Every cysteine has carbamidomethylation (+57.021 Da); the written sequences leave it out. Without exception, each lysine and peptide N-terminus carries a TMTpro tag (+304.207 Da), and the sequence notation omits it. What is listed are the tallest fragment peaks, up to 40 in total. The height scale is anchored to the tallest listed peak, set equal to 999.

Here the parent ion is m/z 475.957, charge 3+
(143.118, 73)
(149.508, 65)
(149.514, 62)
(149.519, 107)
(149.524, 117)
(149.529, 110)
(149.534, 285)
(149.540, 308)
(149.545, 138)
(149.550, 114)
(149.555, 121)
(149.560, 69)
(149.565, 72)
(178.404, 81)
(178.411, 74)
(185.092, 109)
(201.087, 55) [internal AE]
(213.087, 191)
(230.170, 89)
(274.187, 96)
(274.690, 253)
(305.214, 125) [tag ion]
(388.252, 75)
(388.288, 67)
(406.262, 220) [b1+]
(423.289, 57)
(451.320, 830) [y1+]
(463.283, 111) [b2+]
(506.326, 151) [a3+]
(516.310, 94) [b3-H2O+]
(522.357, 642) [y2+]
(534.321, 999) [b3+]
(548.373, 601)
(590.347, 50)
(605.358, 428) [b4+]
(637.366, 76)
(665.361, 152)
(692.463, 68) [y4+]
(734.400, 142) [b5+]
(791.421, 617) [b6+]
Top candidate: TGAAEGLAK
Reliability: 0.99
Bond coverage: 8 of 8
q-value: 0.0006
Order not fixed by the main ion series: none

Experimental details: The material is from Homo sapiens. Protease for the digest: trypsin. Instrument: Orbitrap Fusion Lumos, HCD.